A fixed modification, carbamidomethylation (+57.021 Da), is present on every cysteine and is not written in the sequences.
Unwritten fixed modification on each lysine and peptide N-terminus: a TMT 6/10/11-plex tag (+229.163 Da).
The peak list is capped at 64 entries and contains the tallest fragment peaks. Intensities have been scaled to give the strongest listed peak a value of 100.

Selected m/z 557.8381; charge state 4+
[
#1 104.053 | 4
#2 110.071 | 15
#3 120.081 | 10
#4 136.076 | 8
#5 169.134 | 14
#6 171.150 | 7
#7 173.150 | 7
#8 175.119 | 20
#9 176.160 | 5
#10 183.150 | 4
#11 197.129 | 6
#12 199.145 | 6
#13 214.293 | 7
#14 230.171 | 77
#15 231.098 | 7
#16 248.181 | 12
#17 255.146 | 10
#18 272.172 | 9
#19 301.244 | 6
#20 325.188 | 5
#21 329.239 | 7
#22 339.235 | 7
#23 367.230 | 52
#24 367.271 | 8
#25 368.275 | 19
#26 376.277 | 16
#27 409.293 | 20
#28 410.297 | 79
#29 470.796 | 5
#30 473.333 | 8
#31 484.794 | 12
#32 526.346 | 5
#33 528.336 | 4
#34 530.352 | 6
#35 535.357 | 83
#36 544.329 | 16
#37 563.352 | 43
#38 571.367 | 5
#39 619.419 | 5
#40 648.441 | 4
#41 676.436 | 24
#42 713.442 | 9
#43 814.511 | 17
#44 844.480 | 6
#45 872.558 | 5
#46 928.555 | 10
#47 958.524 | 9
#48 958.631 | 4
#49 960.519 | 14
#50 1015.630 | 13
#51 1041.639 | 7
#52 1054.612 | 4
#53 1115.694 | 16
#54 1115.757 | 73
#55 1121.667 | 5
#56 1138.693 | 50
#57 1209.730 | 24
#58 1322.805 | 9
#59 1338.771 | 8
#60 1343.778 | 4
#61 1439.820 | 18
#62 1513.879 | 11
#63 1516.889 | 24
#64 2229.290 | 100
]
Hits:
#1 HPVLLTEAPLNPKANR (confidence 99%)
Formula: C95[13C]8H172N26[15N]2O26; Error: +1.2 ppm; Specificity: one end was not made by the enzyme; Order not shown by the fragments: P2-V3, P12-N15
Interpreted peaks: Imm-H 110.071 | y1 175.119 | whole tag 230.171 | y5(3+) 272.172 | internal-PLN 325.188 | a1 339.235 | b1 367.230 | a3 535.357 | b3 563.352 | a4 648.441 | b4 676.436 | y5 814.511 | b6-18 872.558 | y6 928.555 | y7 1041.639 | y8-17 1121.667 | y8 1138.693 | y9 1209.730 | y10 1338.771 | y11 1439.820

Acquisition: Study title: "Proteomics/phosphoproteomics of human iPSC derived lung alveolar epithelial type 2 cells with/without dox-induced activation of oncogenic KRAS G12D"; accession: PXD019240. The sample was taken from Homo sapiens. Experimental condition: strain: iPSC line with NKX2-1 GFP and SFTPC tdTomato reporters; material: iPSC-derived alveolar epithelial type 2 cells; genotype: doxycycline-inducible KRAS G12D in AAVS1; extract: whole proteome; tmt mix: doxycycline vs vehicle. Protease used: trypsin. MS used: Q Exactive HF-X. Charge deconvolution was applied to those fragments whose charge was readable.